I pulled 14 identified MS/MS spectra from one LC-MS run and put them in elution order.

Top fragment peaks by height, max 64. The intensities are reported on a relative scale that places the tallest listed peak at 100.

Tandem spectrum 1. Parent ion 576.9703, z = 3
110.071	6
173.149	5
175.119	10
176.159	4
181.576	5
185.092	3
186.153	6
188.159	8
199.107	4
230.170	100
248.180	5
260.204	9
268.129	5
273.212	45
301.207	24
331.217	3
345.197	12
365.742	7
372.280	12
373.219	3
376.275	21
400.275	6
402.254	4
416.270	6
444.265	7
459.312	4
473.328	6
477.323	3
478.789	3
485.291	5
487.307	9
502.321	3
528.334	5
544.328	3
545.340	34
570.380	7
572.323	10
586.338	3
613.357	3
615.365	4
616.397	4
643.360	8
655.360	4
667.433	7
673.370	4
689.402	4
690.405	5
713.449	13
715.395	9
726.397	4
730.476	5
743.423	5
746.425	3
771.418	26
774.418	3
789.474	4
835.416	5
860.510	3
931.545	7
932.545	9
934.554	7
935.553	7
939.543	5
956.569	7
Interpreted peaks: {"y_1+": 175.119, "b_1+": 331.217, "b_2+": 402.254, "a_3+": 502.321, "Imm-H": 110.071, "whole tag": 230.170}
Interpretation: [TMT6plex]-TAQSEETRVWHR - fairly high, 90%

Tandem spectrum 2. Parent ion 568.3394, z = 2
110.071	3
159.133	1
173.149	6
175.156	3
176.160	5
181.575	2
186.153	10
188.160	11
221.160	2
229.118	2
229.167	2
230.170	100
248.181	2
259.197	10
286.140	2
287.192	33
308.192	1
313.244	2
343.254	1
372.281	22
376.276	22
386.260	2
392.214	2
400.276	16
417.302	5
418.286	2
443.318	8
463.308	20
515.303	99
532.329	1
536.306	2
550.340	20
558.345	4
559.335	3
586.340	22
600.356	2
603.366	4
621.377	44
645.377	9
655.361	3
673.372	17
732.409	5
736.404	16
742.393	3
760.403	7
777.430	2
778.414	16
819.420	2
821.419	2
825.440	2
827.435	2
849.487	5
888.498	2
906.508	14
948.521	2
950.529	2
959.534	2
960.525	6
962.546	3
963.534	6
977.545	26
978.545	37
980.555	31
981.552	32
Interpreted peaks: {"y_1+": 376.276, "y_2+": 463.308, "y_3+": 550.340, "y_4+": 621.377, "y_5+": 736.404, "y_6+": 849.487, "b_1+": 287.192, "b_2+": 400.276, "b_3+": 515.303, "b_4+": 586.340, "b_5+": 673.372, "b_6+": 760.403, "y_3-H2O+": 532.329, "y_4-H2O+": 603.366, "b_5-H2O+": 655.361, "b_6-H2O+": 742.393, "a_1+": 259.197, "a_2+": 372.281, "a_4+": 558.345, "a_5+": 645.377, "a_6+": 732.409, "prec-H2O++": 559.335, "int(LD)": 229.118, "whole tag": 230.170}
Interpretation: [TMT6plex]-GLDASSK[TMT6plex] - high, 99%

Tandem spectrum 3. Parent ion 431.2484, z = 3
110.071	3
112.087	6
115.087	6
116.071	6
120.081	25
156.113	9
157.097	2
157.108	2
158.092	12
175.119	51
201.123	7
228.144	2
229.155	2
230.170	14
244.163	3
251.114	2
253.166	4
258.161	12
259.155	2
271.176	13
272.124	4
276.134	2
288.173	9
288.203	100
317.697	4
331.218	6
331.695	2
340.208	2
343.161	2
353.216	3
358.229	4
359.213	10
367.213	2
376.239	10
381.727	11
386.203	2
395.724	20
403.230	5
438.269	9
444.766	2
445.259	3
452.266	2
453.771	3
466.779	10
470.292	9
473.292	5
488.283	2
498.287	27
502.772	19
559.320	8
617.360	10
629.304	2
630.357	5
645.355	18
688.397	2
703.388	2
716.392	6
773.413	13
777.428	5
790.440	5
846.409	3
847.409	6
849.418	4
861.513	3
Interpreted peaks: {"y_1+": 175.119, "y_2+": 288.203, "y_3+": 403.230, "y_5+": 559.320, "y_6+": 630.357, "y_7+": 777.428, "b_1+": 359.213, "b_2++": 258.161, "b_3++": 331.695, "b_4++": 367.213, "b_5+": 790.440, "b_5++": 395.724, "b_6++": 445.259, "b_7++": 502.772, "y_1-H2O+": 157.108, "y_1-NH3+": 158.092, "y_2-NH3+": 271.176, "y_3-NH3+": 386.203, "b_2-NH3+": 498.287, "b_3-NH3+": 645.355, "b_4-NH3+": 716.392, "b_5-NH3+": 773.413, "a_1+": 331.218, "int(GV)": 157.097, "int(GVD)": 272.124, "int(FAG)": 276.134, "int(AGVD)": 343.161, "Imm-R-NH3": 112.087, "Imm-F": 120.081, "whole tag": 230.170}
Interpretation: [TMT6plex]-ERFAGVDIR - high, 99%

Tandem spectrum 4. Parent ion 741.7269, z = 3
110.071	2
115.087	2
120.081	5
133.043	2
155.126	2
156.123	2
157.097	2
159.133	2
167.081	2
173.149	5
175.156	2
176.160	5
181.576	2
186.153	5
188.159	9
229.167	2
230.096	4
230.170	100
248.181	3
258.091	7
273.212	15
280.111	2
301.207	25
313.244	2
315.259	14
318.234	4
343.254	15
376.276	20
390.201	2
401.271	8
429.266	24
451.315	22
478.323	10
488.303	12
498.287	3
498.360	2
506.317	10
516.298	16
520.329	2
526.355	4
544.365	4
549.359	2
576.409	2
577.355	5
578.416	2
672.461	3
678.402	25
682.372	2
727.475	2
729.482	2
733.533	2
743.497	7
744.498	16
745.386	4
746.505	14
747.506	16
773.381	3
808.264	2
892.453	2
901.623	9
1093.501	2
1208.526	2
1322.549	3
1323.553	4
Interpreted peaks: {"y_1+": 376.276, "y_2+": 733.533, "y_4+": 901.623, "y_4++": 451.315, "b_1+": 301.207, "b_2+": 429.266, "b_3+": 516.298, "b_5+": 773.381, "b_10+": 1322.549, "b_3-H2O+": 498.287, "a_1+": 273.212, "a_2+": 401.271, "a_3+": 488.303, "a_5+": 745.386, "int(PAK[TMT6plex])": 526.355, "Imm-F": 120.081, "Imm-C(cam)": 133.043, "whole tag": 230.170, "b_10+ iso1": 1323.553}
Interpretation: [TMT6plex]-AQSPC[Carbamidomethyl]FGDDDPAK[TMT6plex]K[TMT6plex] - high, 99%

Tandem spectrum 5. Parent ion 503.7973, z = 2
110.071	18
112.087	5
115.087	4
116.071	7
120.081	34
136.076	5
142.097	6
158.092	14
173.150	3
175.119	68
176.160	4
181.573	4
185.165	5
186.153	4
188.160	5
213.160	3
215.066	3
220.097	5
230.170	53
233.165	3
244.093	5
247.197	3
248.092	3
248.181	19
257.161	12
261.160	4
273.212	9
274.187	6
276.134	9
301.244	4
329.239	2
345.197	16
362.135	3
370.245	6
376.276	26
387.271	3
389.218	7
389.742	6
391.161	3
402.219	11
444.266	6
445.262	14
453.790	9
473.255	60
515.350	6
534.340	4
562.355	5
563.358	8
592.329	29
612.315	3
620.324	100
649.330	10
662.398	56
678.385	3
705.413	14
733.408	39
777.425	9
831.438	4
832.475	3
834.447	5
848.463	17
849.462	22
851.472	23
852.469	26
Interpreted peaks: {"y_1+": 175.119, "y_2+": 274.187, "y_3+": 387.271, "y_4+": 534.340, "y_6+": 662.398, "b_1+": 345.197, "b_2+": 402.219, "b_3+": 473.255, "b_4+": 620.324, "b_5+": 733.408, "b_6+": 832.475, "y_1-NH3+": 158.092, "y_2-NH3+": 257.161, "y_3-NH3+": 370.245, "a_3+": 445.262, "a_4+": 592.329, "a_5+": 705.413, "int(LV-CO)": 185.165, "int(LV)": 213.160, "int(FL-CO)": 233.165, "int(FL)": 261.160, "int(GAF)": 276.134, "int(GAFL)": 389.218, "Imm-R-NH3": 112.087, "Imm-F": 120.081, "whole tag": 230.170}
Interpretation: [TMT6plex]-DGAFLVR - high, 99%

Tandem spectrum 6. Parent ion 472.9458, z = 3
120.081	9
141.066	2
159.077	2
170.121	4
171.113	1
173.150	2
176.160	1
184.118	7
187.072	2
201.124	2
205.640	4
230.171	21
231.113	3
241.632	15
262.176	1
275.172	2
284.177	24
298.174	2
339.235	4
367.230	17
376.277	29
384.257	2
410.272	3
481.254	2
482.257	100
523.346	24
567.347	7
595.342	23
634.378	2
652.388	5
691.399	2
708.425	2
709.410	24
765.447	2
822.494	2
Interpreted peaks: {"y_1+": 376.277, "y_2+": 523.346, "y_2++": 262.176, "y_3+": 652.388, "y_4+": 709.410, "y_5+": 822.494, "b_1+": 367.230, "b_1++": 184.118, "b_2+": 482.257, "b_2++": 241.632, "b_3+": 595.342, "b_3++": 298.174, "b_4+": 708.425, "b_5+": 765.447, "y_3-H2O+": 634.378, "y_4-H2O+": 691.399, "a_1+": 339.235, "a_3+": 567.347, "int(GE-CO)": 159.077, "int(IG)": 171.113, "int(GE)": 187.072, "Imm-F": 120.081, "whole tag": 230.171}
Interpretation: [TMT6plex]-HDIIGEFK[TMT6plex] - high, 99%

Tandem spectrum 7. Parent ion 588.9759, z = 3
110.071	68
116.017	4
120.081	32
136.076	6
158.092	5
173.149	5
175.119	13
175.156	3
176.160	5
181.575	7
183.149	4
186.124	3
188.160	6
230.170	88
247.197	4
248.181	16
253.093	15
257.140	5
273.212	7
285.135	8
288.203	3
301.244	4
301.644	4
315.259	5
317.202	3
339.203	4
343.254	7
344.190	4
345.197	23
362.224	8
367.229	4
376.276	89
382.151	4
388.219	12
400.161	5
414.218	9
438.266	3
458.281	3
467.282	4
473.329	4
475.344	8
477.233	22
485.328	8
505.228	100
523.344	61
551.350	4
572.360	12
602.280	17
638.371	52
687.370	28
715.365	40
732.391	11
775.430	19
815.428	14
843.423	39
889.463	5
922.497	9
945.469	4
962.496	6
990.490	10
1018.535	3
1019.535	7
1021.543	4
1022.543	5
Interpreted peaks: {"y_1+": 376.276, "y_2+": 523.344, "y_3+": 638.371, "y_4+": 775.430, "y_4++": 388.219, "y_5+": 922.497, "b_1+": 345.197, "b_2+": 505.228, "b_3+": 602.280, "b_4+": 715.365, "b_5+": 843.423, "b_6+": 990.490, "a_1+": 317.202, "a_2+": 477.233, "a_4+": 687.370, "a_5+": 815.428, "a_6+": 962.496, "int(HD)": 253.093, "int(FH-CO)": 257.140, "int(FH)": 285.135, "int(PLQ)": 339.203, "int(FHD)": 400.161, "Imm-H": 110.071, "Imm-F": 120.081, "whole tag": 230.170}
Interpretation: [TMT6plex]-DC[Carbamidomethyl]PLQFHDFK[TMT6plex] - high, 99%

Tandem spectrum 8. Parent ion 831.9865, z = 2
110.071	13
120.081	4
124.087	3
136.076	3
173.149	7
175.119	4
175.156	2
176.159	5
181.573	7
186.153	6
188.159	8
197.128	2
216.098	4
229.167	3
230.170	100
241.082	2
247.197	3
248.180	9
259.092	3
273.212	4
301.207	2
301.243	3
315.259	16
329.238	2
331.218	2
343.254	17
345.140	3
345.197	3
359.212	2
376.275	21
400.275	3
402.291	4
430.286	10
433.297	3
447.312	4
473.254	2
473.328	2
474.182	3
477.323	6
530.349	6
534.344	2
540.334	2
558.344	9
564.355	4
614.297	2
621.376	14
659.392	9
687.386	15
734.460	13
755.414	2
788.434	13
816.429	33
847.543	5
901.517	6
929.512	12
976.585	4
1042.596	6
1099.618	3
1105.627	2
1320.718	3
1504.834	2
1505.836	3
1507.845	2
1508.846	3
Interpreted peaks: {"y_1+": 376.275, "y_2+": 477.323, "y_3+": 564.355, "y_4+": 621.376, "y_5+": 734.460, "y_6+": 847.543, "y_7+": 976.585, "y_8+": 1105.627, "y_10+": 1320.718, "b_1+": 343.254, "b_2+": 430.286, "b_3+": 558.344, "b_4+": 687.386, "b_5+": 816.429, "b_6+": 929.512, "b_7+": 1042.596, "b_8+": 1099.618, "b_3-H2O+": 540.334, "a_1+": 315.259, "a_2+": 402.291, "a_3+": 530.349, "a_4+": 659.392, "a_5+": 788.434, "a_6+": 901.517, "int(SQ)": 216.098, "int(EE-H2O)": 241.082, "int(EE)": 259.092, "int(SQE)": 345.140, "int(SQEE)": 474.182, "whole tag": 230.170}
Interpretation: [TMT6plex]-LSQEEILGSTK[TMT6plex] - high, 99%

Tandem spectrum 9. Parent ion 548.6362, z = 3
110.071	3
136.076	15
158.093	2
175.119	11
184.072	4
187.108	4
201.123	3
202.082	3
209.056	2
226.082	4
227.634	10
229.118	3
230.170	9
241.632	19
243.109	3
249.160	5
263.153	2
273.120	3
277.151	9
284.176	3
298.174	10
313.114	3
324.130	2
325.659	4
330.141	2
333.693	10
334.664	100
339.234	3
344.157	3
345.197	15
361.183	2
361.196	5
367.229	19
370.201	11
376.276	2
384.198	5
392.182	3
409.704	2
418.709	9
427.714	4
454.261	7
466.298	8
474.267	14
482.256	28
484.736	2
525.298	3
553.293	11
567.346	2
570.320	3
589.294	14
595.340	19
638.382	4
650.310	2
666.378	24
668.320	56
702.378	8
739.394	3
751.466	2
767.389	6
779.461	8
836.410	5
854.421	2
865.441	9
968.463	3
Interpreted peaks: {"y_1+": 175.119, "y_3+": 361.183, "y_4+": 474.267, "y_5+": 589.294, "y_6+": 702.378, "y_7+": 865.441, "b_1+": 367.229, "b_2+": 466.298, "b_3+": 595.340, "b_3++": 298.174, "b_4+": 666.378, "b_4++": 333.693, "b_5+": 779.461, "y_1-NH3+": 158.093, "y_2-NH3+": 273.120, "y_3-NH3+": 344.157, "a_1+": 339.234, "a_3+": 567.346, "a_4+": 638.382, "a_5+": 751.466, "int(YID)": 392.182, "Imm-H": 110.071, "Imm-Y": 136.076, "whole tag": 230.170}
Interpretation: [TMT6plex]-HVEAIYIDIADR - high, 99%

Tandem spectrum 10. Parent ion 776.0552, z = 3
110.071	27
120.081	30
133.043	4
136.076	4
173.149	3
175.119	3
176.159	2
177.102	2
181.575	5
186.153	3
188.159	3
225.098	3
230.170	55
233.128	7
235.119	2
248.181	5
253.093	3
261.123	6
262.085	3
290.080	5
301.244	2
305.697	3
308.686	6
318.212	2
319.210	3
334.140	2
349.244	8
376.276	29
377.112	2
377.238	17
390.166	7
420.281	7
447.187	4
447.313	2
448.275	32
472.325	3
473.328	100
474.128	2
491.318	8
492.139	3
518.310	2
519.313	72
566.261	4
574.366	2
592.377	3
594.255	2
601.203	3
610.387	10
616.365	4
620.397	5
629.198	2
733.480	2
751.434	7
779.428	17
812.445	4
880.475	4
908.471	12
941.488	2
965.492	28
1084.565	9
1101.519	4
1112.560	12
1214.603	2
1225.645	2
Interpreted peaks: {"y_1+": 376.276, "y_2+": 473.328, "y_3+": 610.387, "y_3++": 305.697, "y_5+": 812.445, "y_6+": 941.488, "y_7+": 1101.519, "y_8+": 1214.603, "b_1+": 377.238, "b_2+": 448.275, "b_3+": 519.313, "b_4+": 616.365, "b_5+": 779.428, "b_6+": 908.471, "b_7+": 965.492, "b_8+": 1112.560, "b_9+": 1225.645, "y_3-H2O+": 592.377, "a_1+": 349.244, "a_2+": 420.281, "a_3+": 491.318, "a_5+": 751.434, "a_6+": 880.475, "a_8+": 1084.565, "int(DH-CO)": 225.098, "int(PY-CO)": 233.128, "int(HP)": 235.119, "int(DH)": 253.093, "int(PY)": 261.123, "int(C[Carbamidomethyl]E-CO)": 262.085, "int(C[Carbamidomethyl]E)": 290.080, "int(EGF)": 334.140, "int(C[Carbamidomethyl]ES)": 377.112, "int(PYE)": 390.166, "int(PYEG)": 447.187, "int(C[Carbamidomethyl]ESD)": 492.139, "int(PYEGF)": 594.255, "Imm-H": 110.071, "Imm-F": 120.081, "Imm-C(cam)": 133.043, "Imm-Y": 136.076, "whole tag": 230.170}
Interpretation: [TMT6plex]-FAAPYEGFIC[Carbamidomethyl]ESDHPK[TMT6plex] - high, 99%

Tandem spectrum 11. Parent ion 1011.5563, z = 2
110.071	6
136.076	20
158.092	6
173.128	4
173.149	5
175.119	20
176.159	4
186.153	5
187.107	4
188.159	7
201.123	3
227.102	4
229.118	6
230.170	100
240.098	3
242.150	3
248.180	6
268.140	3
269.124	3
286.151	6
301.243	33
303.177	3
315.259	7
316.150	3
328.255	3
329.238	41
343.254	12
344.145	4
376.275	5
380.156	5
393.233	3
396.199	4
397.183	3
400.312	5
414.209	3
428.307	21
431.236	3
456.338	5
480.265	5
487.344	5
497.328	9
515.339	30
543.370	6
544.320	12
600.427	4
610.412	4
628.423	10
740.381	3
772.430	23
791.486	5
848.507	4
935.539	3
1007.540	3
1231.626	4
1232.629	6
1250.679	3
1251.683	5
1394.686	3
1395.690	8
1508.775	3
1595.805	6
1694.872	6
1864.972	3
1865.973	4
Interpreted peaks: {"y_1+": 175.119, "y_2+": 303.177, "y_3+": 431.236, "y_4+": 544.320, "y_6+": 772.430, "y_11+": 1231.626, "y_12+": 1394.686, "b_1+": 329.238, "b_2+": 428.307, "b_3+": 515.339, "b_4+": 628.423, "b_5+": 791.486, "b_6+": 848.507, "b_7+": 935.539, "b_10+": 1250.679, "y_1-NH3+": 158.092, "y_2-NH3+": 286.151, "y_3-NH3+": 414.209, "b_3-H2O+": 497.328, "b_4-H2O+": 610.412, "a_1+": 301.243, "a_2+": 400.312, "a_3+": 487.344, "a_4+": 600.427, "int(SI-CO)": 173.128, "int(VS)": 187.107, "int(SI)": 201.123, "int(ID)": 229.118, "int(LQ)": 242.150, "int(SID)": 316.150, "int(DVE)": 344.145, "Imm-Y": 136.076, "whole tag": 230.170}
Interpretation: [TMT6plex]-VVSIYGSSIDVELQQR - high, 99%

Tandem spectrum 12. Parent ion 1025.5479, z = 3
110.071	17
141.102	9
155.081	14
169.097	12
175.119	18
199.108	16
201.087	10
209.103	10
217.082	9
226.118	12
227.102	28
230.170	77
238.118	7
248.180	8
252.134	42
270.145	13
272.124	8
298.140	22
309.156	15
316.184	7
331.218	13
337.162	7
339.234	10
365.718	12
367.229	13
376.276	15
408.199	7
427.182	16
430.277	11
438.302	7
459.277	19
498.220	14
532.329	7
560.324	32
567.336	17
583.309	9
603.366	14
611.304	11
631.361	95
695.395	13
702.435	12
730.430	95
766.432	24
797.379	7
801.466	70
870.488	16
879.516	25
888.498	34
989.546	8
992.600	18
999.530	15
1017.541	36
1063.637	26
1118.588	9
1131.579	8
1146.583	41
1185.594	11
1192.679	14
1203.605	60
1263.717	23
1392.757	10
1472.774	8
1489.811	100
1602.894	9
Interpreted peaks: {"y_1+": 175.119, "y_4+": 430.277, "y_5+": 567.336, "y_6+": 695.395, "y_7+": 766.432, "y_8+": 879.516, "y_9+": 992.600, "y_10+": 1063.637, "y_11+": 1192.679, "y_12+": 1263.717, "y_13+": 1392.757, "y_14+": 1489.811, "y_15+": 1602.894, "b_1+": 331.218, "b_2+": 459.277, "b_3+": 560.324, "b_4+": 631.361, "b_5+": 730.430, "b_6+": 801.466, "b_7+": 888.498, "b_8+": 1017.541, "b_9+": 1146.583, "b_10+": 1203.605, "y_14-NH3+": 1472.774, "b_7-H2O+": 870.488, "b_8-H2O+": 999.530, "b_10-H2O+": 1185.594, "a_4+": 603.366, "a_5+": 702.435, "a_8+": 989.546, "a_9+": 1118.588, "int(PA-CO)": 141.102, "int(GP)": 155.081, "int(PA)": 169.097, "int(PE-CO)": 199.108, "int(EA)": 201.087, "int(HA)": 209.103, "int(SE)": 217.082, "int(GPA)": 226.118, "int(PE)": 227.102, "int(PAT-H2O)": 252.134, "int(PAT)": 270.145, "int(AEA)": 272.124, "int(PEA)": 298.140, "int(AQH)": 337.162, "int(AQHA)": 408.199, "int(PEAE)": 427.182, "int(PEAEA)": 498.220, "int(PEAEAL)": 611.304, "Imm-H": 110.071, "whole tag": 230.170}
Interpretation: [TMT6plex]-TQTAVASEEGPATLPEAEALLAQHAALR - high, 99%

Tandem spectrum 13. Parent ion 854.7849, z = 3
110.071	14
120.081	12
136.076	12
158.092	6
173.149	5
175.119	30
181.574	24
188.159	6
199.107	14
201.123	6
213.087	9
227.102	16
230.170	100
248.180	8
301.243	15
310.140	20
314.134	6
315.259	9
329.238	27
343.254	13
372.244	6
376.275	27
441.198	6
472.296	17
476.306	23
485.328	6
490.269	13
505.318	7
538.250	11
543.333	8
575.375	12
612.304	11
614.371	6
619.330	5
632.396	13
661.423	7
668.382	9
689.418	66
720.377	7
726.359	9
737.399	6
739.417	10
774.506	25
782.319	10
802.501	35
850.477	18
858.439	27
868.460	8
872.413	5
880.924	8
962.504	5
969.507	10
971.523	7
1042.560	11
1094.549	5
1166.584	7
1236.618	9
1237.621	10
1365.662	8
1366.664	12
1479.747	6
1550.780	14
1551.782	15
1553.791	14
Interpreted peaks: {"y_1+": 175.119, "y_6+": 737.399, "y_8++": 490.269, "y_9+": 1094.549, "y_10++": 612.304, "y_12++": 726.359, "y_15++": 880.924, "b_1+": 329.238, "b_2+": 476.306, "b_3+": 575.375, "b_4+": 632.396, "b_5+": 689.418, "b_6+": 802.501, "y_1-NH3+": 158.092, "y_5-NH3+": 619.330, "y_6-NH3+": 720.377, "y_8-NH3+": 962.504, "y_15-NH3++": 872.413, "a_1+": 301.243, "a_5+": 661.423, "a_6+": 774.506, "int(PPD)": 310.140, "int(PDID)": 441.198, "int(PPDID)": 538.250, "Imm-F": 120.081, "whole tag": 230.170}
Interpretation: [TMT6plex]-VFVGGLPPDIDEDEITASFRR - high, 99%
Probable second peptide in the scan: [TMT6plex]-LEAAEDIAYQLSR (2+), giving b_2+ 472.296, b_3+ 543.333, b_4+ 614.371, y_7+ 850.477, b_6+ 858.439, b_7+ 971.523, b_8+ 1042.560, y_11+ 1236.618, y_12+ 1365.662

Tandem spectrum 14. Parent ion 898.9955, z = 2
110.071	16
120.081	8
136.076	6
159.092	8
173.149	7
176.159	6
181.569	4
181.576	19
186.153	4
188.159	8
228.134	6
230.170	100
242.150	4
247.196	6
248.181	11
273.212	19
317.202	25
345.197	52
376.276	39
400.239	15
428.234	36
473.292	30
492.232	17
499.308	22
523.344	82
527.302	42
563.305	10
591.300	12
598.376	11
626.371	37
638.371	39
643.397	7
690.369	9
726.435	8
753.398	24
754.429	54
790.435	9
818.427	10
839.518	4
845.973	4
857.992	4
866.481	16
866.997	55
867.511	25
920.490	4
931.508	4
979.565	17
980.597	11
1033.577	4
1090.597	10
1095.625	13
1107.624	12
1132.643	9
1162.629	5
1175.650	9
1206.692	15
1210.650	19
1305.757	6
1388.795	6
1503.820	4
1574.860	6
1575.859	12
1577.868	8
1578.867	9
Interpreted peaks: {"y_1+": 376.276, "y_2+": 523.344, "y_3+": 638.371, "y_4+": 753.398, "y_5+": 866.481, "y_6+": 979.565, "y_7+": 1107.624, "y_8+": 1206.692, "y_9+": 1305.757, "b_1+": 345.197, "b_2+": 492.232, "b_3+": 591.300, "b_4+": 690.369, "b_5+": 818.427, "b_6+": 931.508, "y_7-NH3+": 1090.597, "y_10-CH4SO+": 1388.795, "b_2-CH4SO+": 428.234, "b_3-CH4SO+": 527.302, "b_4-CH4SO+": 626.371, "b_5-CH4SO+": 754.429, "b_6-CH4SO+": 867.511, "b_7-CH4SO+": 980.597, "b_8-CH4SO+": 1095.625, "b_9-CH4SO+": 1210.650, "a_1+": 317.202, "a_3+": 563.305, "a_5+": 790.435, "prec-CH4SO++": 866.997, "Imm-F": 120.081, "whole tag": 230.170}
Interpretation: [TMT6plex]-DM[Oxidation]VVQLIDDFK[TMT6plex] - high, 99%

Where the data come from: Source species: Mus musculus. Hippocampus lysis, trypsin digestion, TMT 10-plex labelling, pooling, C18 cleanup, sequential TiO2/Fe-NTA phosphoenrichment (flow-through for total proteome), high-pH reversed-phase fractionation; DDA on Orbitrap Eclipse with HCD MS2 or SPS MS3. Experimental condition: strain: C57BL/6J background; material: hippocampus; time: postnatal day 20; extract: total proteome (phospho-enrichment flow-through), high-pH reversed-phase fraction; tmt mix: 5 control and 5 Ndr1/2 double knockout hippocampi; fraction: high-pH fraction 4. For digestion, trypsin was used. For these measurements the instrument was Orbitrap Eclipse and fragmentation was done by HCD.